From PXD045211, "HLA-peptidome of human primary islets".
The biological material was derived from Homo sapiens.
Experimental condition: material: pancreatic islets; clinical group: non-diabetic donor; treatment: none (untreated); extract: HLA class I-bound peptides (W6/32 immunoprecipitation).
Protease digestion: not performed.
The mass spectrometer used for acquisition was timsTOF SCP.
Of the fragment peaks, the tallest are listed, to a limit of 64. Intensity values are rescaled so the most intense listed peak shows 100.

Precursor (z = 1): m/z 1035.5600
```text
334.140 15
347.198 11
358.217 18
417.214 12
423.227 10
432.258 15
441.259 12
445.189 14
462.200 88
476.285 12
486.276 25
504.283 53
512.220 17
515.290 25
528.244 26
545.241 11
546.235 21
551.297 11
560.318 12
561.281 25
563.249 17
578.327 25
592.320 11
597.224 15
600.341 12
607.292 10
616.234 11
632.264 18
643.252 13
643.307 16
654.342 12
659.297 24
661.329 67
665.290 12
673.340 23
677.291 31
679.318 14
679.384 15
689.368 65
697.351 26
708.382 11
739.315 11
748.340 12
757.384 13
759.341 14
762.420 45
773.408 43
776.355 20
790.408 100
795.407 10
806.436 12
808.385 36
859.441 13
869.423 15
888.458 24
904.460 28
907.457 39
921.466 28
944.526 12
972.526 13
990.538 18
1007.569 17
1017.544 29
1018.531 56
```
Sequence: KVFEGQTNI [very high]
Error: +12.6 ppm
Share of listed intensity explained: 46%
Cleavages seen: 7 of 8
Order not fixed by the main ion series: G5-Q6
Peak assignments:
```text
334.140 15 [int. FEG]
347.198 11 [y3]
358.217 18 [?]
417.214 12 [?]
423.227 10 [?]
432.258 15 [?]
441.259 12 [?]
445.189 14 [?]
462.200 88 [int. FEGQ]
476.285 12 [a4]
486.276 25 [b4-H2O]
504.283 53 [b4]
512.220 17 [?]
515.290 25 [?]
528.244 26 [?]
545.241 11 [?]
546.235 21 [?]
551.297 11 [?]
560.318 12 [?]
561.281 25 [?]
563.249 17 [?]
578.327 25 [?]
592.320 11 [?]
597.224 15 [?]
600.341 12 [?]
607.292 10 [?]
616.234 11 [?]
632.264 18 [?]
643.252 13 [?]
643.307 16 [y6-H2O]
654.342 12 [?]
659.297 24 [?]
661.329 67 [y6]
665.290 12 [?]
673.340 23 [?]
677.291 31 [?]
679.318 14 [?]
679.384 15 [?]
689.368 65 [b6]
697.351 26 [?]
708.382 11 [?]
739.315 11 [?]
748.340 12 [?]
757.384 13 [?]
759.341 14 [?]
762.420 45 [a7]
773.408 43 [?]
776.355 20 [?]
790.408 100 [b7]
795.407 10 [?]
806.436 12 [?]
808.385 36 [y7]
859.441 13 [?]
869.423 15 [?]
888.458 24 [?]
904.460 28 [b8]
907.457 39 [y8]
921.466 28 [?]
944.526 12 [?]
972.526 13 [?]
990.538 18 [?]
1007.569 17 [?]
1017.544 29 [precursor-H2O]
1018.531 56 [precursor-NH3]
```